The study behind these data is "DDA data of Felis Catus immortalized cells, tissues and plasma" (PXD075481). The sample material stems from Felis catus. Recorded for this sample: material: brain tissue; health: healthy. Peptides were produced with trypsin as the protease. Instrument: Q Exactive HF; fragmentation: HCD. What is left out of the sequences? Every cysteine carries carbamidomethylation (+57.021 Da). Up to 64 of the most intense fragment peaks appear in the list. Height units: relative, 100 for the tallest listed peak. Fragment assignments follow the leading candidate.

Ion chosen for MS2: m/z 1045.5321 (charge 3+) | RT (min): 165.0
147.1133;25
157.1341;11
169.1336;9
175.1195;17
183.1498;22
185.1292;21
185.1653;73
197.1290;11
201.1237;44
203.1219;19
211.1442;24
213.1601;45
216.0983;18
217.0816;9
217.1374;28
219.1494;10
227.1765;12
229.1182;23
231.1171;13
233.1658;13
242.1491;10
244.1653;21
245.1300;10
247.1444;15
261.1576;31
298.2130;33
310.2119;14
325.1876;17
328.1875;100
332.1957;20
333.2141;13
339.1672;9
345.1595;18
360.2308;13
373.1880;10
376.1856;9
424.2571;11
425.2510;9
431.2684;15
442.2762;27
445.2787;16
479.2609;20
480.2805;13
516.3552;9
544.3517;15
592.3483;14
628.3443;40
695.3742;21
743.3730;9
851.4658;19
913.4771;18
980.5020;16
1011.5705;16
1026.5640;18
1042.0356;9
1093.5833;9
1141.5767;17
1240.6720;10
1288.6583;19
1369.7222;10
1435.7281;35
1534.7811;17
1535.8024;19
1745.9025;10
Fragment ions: 147.1133 -> y1 +K, 333.2141 -> y3 +SV, 480.2805 -> y4 +F, 695.3742 -> y6 +SQ, 851.4658 -> y8 +GV, 980.5020 -> y9 +E, 1093.5833 -> y10 +I, 1240.6720 -> y11 +F, 213.1601 -> b2 +VI, 328.1875 -> b3 +D, 185.1653 -> a2, 376.1856 -> internal DIF
Match: VIDIFDTDGNGEVDFKEFIEGVSQFSVK
Match confidence: highly likely, 90%
Calculated monoisotopic mass: 3133.5132 Da
Error: +19.5 ppm
Explained intensity: 28%
Bonds covered: 10 of 27
Order not shown by the fragments: V1-I2, I4-E17, G21-V22, S23-Q24, S26-V27
Apparently also in the isolation window: MVNPIVFFDIAVDGEPLGR (2+), giving 175.1195 -> y1, 231.1171 -> b2, 345.1595 -> b3, 442.2762 -> y4, 628.3443 -> y6, 743.3730 -> y7, 913.4771 -> y9, 1026.5640 -> y10, 1288.6583 -> y12, 1435.7281 -> y13